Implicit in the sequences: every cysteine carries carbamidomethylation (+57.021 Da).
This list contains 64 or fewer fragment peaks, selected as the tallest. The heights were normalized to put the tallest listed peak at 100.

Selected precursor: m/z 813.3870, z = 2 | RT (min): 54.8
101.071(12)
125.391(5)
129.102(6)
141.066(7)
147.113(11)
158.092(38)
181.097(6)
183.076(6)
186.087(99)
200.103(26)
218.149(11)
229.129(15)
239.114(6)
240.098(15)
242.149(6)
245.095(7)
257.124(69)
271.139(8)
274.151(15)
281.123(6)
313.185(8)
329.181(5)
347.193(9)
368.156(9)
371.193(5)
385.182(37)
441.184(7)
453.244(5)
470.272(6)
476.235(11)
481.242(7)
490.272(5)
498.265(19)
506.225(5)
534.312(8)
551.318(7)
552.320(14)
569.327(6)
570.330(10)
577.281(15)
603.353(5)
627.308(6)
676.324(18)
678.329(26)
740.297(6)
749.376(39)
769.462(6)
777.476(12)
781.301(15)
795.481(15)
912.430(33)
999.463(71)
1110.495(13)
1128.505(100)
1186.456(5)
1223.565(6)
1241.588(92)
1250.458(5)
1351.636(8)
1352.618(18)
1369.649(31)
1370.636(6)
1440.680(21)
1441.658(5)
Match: NAAQLESYATTEEAK (99%)
PTMs: none
Elemental formula: C68H108N18O28
Share of listed intensity explained: 78%
Order taken from the database: N1-A2, Y8-A9
Annotated peaks:
101.071,imm(Q)
129.102,y1-H2O
147.113,y1
158.092,a2
186.087,b2
200.103,AQ internal
218.149,y2
229.129,a3
239.114,b3-H2O
240.098,b3-NH3
242.149,QL internal
257.124,b3
271.139,AAQ internal
313.185,AQL internal
329.181,y3-H2O
347.193,y3
368.156,b4-NH3
371.193,QLE internal
385.182,b4
470.272,a5
476.235,y4
481.242,b5-NH3
498.265,b5
577.281,y5
627.308,b6
676.324,y12-H2O++
678.329,y6
912.430,y8
999.463,y9
1110.495,y10-H2O
1128.505,y10
1241.588,y11
1351.636,y12-H2O
1352.618,y12-NH3
1369.649,y12
1440.680,y13

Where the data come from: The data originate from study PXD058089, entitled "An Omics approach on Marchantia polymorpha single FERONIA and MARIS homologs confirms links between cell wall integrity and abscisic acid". Sample from Marchantia polymorpha. Sample details: run type: fraction series; material: thallus with rhizoids; pooled conditions: Tak-1, Tak-2, Mpfer-1, Mpmri-1; extract: strong cation exchange fractionation; fraction: SCX fraction 5. The peptides come from proteins digested with trypsin. MS/MS on Q Exactive Plus, fragmentation by HCD.